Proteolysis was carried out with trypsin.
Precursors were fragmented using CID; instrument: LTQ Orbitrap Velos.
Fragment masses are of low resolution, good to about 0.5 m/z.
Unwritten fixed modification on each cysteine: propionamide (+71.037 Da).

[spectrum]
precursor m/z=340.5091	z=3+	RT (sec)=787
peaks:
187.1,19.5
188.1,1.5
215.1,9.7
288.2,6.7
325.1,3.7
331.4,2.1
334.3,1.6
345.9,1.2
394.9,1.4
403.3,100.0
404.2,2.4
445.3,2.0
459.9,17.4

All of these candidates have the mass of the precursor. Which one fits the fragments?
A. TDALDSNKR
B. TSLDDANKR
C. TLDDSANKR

Answer: C

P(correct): 99%
Annotated peaks:
187.1: a2
215.1: b2
288.2: y5++
403.3: y7++
459.9: y8++